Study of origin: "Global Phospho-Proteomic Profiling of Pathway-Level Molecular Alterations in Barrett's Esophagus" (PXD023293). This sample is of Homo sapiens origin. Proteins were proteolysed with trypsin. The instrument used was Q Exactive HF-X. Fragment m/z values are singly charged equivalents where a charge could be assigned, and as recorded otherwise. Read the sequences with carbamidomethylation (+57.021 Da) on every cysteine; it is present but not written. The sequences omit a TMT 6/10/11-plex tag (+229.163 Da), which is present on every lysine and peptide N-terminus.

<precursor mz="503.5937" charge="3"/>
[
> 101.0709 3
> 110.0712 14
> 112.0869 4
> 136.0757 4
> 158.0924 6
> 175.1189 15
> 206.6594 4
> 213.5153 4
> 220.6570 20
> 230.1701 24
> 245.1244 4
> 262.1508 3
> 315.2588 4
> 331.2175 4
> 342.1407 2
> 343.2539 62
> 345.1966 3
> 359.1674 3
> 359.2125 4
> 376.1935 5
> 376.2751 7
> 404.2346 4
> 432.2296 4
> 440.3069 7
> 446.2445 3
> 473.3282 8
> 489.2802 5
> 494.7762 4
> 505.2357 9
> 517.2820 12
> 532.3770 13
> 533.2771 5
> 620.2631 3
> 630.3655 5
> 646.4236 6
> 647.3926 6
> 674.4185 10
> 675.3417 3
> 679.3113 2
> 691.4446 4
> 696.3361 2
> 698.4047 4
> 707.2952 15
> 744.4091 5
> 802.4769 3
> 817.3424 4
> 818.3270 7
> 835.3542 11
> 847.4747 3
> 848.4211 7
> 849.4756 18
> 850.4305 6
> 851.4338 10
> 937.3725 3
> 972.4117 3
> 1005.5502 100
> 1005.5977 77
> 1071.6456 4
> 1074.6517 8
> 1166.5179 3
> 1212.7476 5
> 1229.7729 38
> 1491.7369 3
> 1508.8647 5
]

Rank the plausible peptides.
IPPHQSDENSR 0.99

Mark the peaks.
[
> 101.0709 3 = imm. Q
> 110.0712 14 = imm. H
> 112.0869 4 = imm. R-NH3
> 136.0757 4 = ?
> 158.0924 6 = y1-NH3
> 175.1189 15 = y1
> 206.6594 4 = ?
> 213.5153 4 = ?
> 220.6570 20 = ?
> 230.1701 24 = tag ion
> 245.1244 4 = y2-NH3
> 262.1508 3 = y2
> 315.2588 4 = a1
> 331.2175 4 = ?
> 342.1407 2 = ?
> 343.2539 62 = b1
> 345.1966 3 = ?
> 359.1674 3 = y3-NH3
> 359.2125 4 = ?
> 376.1935 5 = y3
> 376.2751 7 = ?
> 404.2346 4 = ?
> 432.2296 4 = ?
> 440.3069 7 = b2
> 446.2445 3 = ?
> 473.3282 8 = ?
> 489.2802 5 = ?
> 494.7762 4 = ?
> 505.2357 9 = y4
> 517.2820 12 = ?
> 532.3770 13 = ?
> 533.2771 5 = ?
> 620.2631 3 = y5
> 630.3655 5 = ?
> 646.4236 6 = a4
> 647.3926 6 = ?
> 674.4185 10 = b4
> 675.3417 3 = ?
> 679.3113 2 = ?
> 691.4446 4 = ?
> 696.3361 2 = ?
> 698.4047 4 = ?
> 707.2952 15 = y6
> 744.4091 5 = ?
> 802.4769 3 = b5
> 817.3424 4 = y7-H2O
> 818.3270 7 = y7-NH3
> 835.3542 11 = y7
> 847.4747 3 = ?
> 848.4211 7 = ?
> 849.4756 18 = ?
> 850.4305 6 = ?
> 851.4338 10 = ?
> 937.3725 3 = ?
> 972.4117 3 = y8
> 1005.5502 100 = ?
> 1005.5977 77 = ?
> 1071.6456 4 = ?
> 1074.6517 8 = ?
> 1166.5179 3 = y10
> 1212.7476 5 = ?
> 1229.7729 38 = ?
> 1491.7369 3 = ?
> 1508.8647 5 = ?
]

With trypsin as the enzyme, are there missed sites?
No missed cleavages.